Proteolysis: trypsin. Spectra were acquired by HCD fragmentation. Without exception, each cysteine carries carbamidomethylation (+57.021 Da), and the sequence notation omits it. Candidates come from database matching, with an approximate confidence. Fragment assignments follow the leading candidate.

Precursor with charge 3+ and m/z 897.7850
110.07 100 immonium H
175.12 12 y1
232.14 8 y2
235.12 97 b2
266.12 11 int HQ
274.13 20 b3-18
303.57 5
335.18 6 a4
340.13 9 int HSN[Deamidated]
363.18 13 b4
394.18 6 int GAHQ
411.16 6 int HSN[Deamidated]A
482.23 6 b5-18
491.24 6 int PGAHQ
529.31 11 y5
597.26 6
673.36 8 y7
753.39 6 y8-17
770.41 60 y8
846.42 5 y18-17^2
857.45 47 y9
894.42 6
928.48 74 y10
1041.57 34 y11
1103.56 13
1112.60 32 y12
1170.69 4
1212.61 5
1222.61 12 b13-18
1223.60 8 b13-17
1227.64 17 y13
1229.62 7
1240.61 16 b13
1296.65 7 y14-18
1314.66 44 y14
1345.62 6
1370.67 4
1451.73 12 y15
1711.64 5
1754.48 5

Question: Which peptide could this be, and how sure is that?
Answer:
1. HPGAHQGNLASGLHSN[Deamidated]AIASPGSPSLGR: very high

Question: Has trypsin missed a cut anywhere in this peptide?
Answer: None present.

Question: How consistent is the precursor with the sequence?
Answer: Theory gives m/z 897.7831; the error is then +2.2 ppm.

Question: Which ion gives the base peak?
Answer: Ion immonium H is the peak at m/z 110.07: the immonium ion of histidine.